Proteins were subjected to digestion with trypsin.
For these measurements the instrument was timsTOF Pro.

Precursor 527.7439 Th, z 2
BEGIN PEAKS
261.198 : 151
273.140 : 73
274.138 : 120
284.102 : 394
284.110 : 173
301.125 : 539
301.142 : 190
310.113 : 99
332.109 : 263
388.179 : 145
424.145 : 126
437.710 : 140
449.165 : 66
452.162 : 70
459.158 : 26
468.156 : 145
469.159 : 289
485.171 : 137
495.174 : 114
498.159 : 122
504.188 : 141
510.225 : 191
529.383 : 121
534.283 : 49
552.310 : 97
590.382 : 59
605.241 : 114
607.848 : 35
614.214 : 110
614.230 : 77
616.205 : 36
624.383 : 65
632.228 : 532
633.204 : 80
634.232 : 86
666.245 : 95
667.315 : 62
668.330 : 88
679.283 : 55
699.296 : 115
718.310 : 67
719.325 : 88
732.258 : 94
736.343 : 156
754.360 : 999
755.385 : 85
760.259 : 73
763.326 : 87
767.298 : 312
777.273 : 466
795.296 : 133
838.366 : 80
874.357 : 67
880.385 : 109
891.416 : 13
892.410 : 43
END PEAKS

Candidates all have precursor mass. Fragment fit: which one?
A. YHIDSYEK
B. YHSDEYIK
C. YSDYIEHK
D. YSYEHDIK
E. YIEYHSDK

Answer: B
Matched b and y ion counts: 3 for A, 6 for B, 1 for C, 2 for D and 1 for E.

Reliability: very high
Ions assigned: 552.310 is y4, 754.360 is y6, 891.416 is y7, 301.125 is b2, 632.228 is b5, 795.296 is b6, 534.283 is y4-H2O, 736.343 is y6-H2O, 485.171 is b4-H2O, 614.214 is b5-H2O, 777.273 is b6-H2O, 767.298 is a6, 332.109 is int. SDE, 495.174 is int. SDEY